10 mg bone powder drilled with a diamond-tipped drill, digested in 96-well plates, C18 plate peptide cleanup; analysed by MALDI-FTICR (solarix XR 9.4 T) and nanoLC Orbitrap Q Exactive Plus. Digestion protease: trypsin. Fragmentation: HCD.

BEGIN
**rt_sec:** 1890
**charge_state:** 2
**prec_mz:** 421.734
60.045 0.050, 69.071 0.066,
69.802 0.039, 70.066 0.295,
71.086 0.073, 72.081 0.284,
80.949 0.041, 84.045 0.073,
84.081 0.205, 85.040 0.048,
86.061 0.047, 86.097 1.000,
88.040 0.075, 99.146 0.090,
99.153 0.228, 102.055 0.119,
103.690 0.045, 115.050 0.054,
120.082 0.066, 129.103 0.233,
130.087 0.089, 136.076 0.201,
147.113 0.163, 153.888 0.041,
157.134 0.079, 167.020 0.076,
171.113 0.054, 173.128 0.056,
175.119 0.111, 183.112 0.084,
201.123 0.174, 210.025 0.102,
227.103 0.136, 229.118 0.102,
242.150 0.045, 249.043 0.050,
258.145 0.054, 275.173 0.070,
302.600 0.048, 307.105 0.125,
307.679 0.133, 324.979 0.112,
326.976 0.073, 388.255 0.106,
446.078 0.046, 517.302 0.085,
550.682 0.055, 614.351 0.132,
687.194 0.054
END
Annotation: 147.113 = y1; 275.173 = y2; 388.255 = y3; 517.302 = y4; 614.351 = y5; 307.679 = y5++; 229.118 = b2; 129.103 = y1-H2O; 130.087 = y1-NH3; 258.145 = y2-NH3; 201.123 = a2; 227.103 = internal-PE; 242.150 = internal-IQ; 70.066 = imm. P; 84.045 = imm. E-H2O; 84.081 = imm. K-NH3; 86.097 = imm. L/I; 88.040 = imm. D; 102.055 = imm. E
Putative IDs:
  IDPEIQK - 75%
  LDPEIQK - 20%
Leucine and isoleucine cannot be told apart here.
Neutral mass: 841.453 Da